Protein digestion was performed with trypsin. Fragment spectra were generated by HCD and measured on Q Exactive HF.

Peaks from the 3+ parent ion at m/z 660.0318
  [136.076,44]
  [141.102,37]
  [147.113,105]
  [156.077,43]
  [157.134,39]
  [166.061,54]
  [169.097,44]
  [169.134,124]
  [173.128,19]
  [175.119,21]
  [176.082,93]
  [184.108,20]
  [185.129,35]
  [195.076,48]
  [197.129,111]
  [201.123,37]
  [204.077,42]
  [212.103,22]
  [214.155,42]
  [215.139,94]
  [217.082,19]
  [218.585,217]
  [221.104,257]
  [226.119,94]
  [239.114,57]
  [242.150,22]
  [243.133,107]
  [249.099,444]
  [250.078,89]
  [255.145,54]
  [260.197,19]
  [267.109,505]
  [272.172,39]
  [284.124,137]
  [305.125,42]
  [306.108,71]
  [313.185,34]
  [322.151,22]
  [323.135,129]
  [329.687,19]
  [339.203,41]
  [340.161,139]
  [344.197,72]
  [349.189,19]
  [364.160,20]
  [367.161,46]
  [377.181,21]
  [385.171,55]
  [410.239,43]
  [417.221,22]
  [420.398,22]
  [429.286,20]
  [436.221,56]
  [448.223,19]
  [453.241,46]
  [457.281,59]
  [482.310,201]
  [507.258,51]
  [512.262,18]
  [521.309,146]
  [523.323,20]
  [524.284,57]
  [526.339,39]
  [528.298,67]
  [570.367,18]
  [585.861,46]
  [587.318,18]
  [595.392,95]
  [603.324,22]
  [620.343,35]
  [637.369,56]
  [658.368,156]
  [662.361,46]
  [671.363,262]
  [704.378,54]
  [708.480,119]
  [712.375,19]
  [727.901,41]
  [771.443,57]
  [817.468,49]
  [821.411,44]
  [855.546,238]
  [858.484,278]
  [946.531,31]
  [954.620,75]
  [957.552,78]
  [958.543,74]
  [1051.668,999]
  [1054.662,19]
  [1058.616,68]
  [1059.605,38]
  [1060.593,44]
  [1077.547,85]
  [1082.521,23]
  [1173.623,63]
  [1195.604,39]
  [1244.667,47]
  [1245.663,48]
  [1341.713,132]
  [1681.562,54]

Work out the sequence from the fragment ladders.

In neutral form, the 3+ precursor at m/z 660.0318 has a mass of 1977.074 Da.

y ladder, read from the C-terminal end, beginning with water plus a proton (19.018):
y1 147.113: +128.095 = K
y2 260.197: +113.084 = L/I
y? 521.309: +261.112 = a gap consistent with F + N
y? 658.368: +137.059 = H
y? 771.443: +113.075 = L/I
y? 858.484: +87.041 = S
y? 957.552: +99.068 = V
y? 1173.623: +216.071 = a gap consistent with D + T, or E + S
y? 1244.667: +71.044 = A
y? 1341.713: +97.046 = P
From the last y ion to the intact peptide (MH+): 636.37 = an unassigned stretch

The b ions, taken from the N-terminus, build up from a proton (1.007):
b2 212.103: +211.096 = a gap consistent with N + P
b3 340.161: +128.058 = Q
b4 453.241: +113.080 = L/I
b5 524.284: +71.043 = A
b6 637.369: +113.085 = L/I

These steps get as far as [gap 211.096]QLALPA[gap 216.071]VSLH[gap 261.112]LK, leaving the gaps open. L stands for leucine or isoleucine, which have the same mass.

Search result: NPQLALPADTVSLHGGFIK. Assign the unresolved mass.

NP accounts for the 211.096 gap (calc. 211.096).
DT accounts for the 216.071 gap (calc. 216.075).
GGF accounts for the 261.112 gap (calc. 261.111).
Calculated mass 1977.068 Da; observed 1977.074 Da.

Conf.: confident, 99%
What each peak is: y8 = 858.484, y13++ = 671.363, y6 = 658.368, y5 = 521.309, b3 = 340.161, int. PAD = 284.124, y13 = 1341.713, b3-NH3 = 323.135, y1 = 147.113, y9 = 957.552, y11 = 1173.623, y7 = 771.443, b5 = 524.284, b6 = 637.369, b4-NH3 = 436.221, int. PADT = 385.171, b5-NH3 = 507.258, b2-NH3 = 195.076, y12 M+1 = 1245.663, y12 = 1244.667, y13-H2O++ = 662.361, b4 = 453.241, int. PQLA = 410.239, int. PQL = 339.203, y14++ = 727.901, b6-NH3 = 620.343, int. QLA = 313.185, b2 = 212.103, b3-H2O = 322.151, a2 = 184.108, int. PQLAL = 523.323, y6++ = 329.687, y2 = 260.197, y11++ = 587.318
Probable co-eluting peptide: EHPVFLLPLPR [z=2] - y1 = 175.119, b2 = 267.109, y2 = 272.172, b3 = 364.160, y4 = 482.310, y5 = 595.392, y6 = 708.480, y7 = 855.546, y8 = 954.620, y9 = 1051.668